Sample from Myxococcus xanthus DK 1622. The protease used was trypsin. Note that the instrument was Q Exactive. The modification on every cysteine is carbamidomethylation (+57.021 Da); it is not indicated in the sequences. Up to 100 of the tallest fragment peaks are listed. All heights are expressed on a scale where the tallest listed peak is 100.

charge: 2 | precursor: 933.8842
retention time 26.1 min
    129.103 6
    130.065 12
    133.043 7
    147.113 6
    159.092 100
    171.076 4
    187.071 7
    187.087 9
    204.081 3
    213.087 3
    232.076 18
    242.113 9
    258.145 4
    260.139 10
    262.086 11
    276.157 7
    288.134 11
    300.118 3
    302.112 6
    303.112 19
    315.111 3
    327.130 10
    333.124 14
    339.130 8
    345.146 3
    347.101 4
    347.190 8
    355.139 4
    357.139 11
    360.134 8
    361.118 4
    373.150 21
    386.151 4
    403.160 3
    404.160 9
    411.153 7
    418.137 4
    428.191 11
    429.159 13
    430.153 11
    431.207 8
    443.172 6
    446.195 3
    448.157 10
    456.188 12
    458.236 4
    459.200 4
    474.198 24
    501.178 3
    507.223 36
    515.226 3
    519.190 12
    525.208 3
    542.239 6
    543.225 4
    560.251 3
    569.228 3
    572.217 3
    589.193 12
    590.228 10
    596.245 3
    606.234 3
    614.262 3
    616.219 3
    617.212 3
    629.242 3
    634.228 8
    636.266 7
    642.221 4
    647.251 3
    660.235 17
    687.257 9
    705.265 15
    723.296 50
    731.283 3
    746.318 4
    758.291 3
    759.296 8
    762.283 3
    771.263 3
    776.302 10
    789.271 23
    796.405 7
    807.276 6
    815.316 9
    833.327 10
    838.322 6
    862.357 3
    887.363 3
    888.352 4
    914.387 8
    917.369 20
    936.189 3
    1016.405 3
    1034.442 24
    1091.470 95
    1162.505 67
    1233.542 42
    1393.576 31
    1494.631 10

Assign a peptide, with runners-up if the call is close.
ADWTCAAGVPDSECAEK
Probability: 0.99
Other candidates: none in contention

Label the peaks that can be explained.
129.10 [y1-H2O]; 133.04 [imm(C(cam))]; 147.11 [y1]; 159.09 [imm(W)]; 187.07 [b2]; 204.08 [internal-CA-CO]; 213.09 [internal-PD]; 232.08 [internal-CA]; 258.15 [y2-H2O]; 260.14 [internal-WT-CO]; 262.09 [internal-TC]; 276.16 [y2]; 288.13 [internal-WT]; 300.12 [internal-PDS]; 302.11 [internal-DW]; 303.11 [internal-CAA]; 315.11 [internal-TCA-H2O]; 333.12 [internal-TCA]; 347.19 [y3]; 355.14 [b3-H2O]; 360.13 [internal-CAAG]; 361.12 [internal-ECA]; 373.15 [b3]; 403.16 [internal-DWT]; 404.16 [internal-TCAA]; 429.16 [internal-PDSE]; 456.19 [b4-H2O]; 474.20 [b4]; 507.22 [y4]; 589.19 [internal-PDSEC]; 606.23 [a5]; 616.22 [b5-H2O]; 634.23 [b5]; 636.27 [y5]; 687.26 [b6-H2O]; 705.27 [b6]; 723.30 [y6]; 758.29 [b7-H2O]; 776.30 [b7]; 815.32 [b8-H2O]; 833.33 [b8]; 838.32 [y7]; 914.39 [b9-H2O]; 917.37 [y8-H2O]; 1034.44 [y9]; 1091.47 [y10]; 1162.51 [y11]; 1233.54 [y12]; 1393.58 [y13]; 1494.63 [y14]

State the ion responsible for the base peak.
What appears at m/z 159.092 is imm(W), namely the immonium ion of tryptophan.

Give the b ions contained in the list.
b2, b3, b4, b5, b6, b7 and b8.

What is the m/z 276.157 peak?
What appears at m/z 276.157 is y2, namely the last 2 residues (EK), charge 1+.

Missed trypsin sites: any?
Missed cleavages: none.